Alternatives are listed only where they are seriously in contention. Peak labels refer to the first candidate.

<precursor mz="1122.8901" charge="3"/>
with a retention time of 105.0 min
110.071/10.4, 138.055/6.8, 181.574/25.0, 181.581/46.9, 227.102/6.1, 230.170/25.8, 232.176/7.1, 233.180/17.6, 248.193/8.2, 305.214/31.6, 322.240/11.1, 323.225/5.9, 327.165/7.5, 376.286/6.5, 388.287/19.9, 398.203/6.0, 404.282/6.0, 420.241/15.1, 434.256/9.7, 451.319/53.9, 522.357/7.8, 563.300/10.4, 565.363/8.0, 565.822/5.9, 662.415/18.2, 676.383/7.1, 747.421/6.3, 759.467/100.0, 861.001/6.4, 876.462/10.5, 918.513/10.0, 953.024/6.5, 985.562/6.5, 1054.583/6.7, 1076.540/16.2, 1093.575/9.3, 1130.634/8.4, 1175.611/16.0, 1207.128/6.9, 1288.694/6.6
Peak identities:
451.319 y1 +K[+304.2071]
565.363 y2 +N
662.415 y3 +P
759.467 y4 +P
985.562 y6 +PE
434.256 b1 +[+304.2071]-E
563.300 b2 +E
676.383 b3 +L
747.421 b4 +A
876.462 b5 +E
1076.540 b7 +AE
1175.611 b8 +V
1288.694 b9 +I
861.001 b10++ +K[+304.2071]
918.513 b11++ +D
1054.583 y7-H3PO4
953.024 b12-H3PO4++
227.102 int PE
305.214 intact tag
Peptide call: [+304.2071]-EELAEAEVIK[+304.2071]DS[+79.9663]PDS[+79.9663]PEPPNK[+304.2071] (99%)
Molecular formula: C122[13C]21H233N27[15N]6O54P2
Monoisotopic mass: 3365.6503 Da
Precursor mass error: -0.5 ppm
Share of listed intensity explained: 56%
Protein: Integrator complex subunit 13 (IntS13, Q8QZV7)
Location: 612-632

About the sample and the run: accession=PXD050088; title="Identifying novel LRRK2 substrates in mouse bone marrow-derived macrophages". Sample origin: Mus musculus. Recorded for this sample: material: bone marrow-derived macrophages. Proteolysis: trypsin. How were the spectra acquired? On Orbitrap Eclipse, using HCD.